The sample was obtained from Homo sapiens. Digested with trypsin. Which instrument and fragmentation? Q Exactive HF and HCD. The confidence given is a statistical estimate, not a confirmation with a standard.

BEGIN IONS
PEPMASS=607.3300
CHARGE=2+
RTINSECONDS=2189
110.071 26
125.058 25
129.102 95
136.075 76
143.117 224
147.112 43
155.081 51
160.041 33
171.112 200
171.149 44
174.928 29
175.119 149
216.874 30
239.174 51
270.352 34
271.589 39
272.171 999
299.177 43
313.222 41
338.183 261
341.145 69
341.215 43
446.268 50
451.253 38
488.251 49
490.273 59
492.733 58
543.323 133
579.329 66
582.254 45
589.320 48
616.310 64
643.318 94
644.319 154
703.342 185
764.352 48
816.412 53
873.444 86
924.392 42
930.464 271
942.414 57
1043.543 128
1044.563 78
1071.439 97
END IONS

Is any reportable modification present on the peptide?
No, none.

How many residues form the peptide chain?
Peptide length = 12 residues.

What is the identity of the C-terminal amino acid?
R (arginine).

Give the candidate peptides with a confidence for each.
AVLGGLSQTDPR
P(correct): 0.99

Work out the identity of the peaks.
a2 143.12
b2 171.11
y1 175.12
y2 272.17
a4 313.22
b4 341.22
y4 488.25
y5 616.31
y6 703.34
y7 816.41
y8 873.44
y9 930.46
y10 1043.54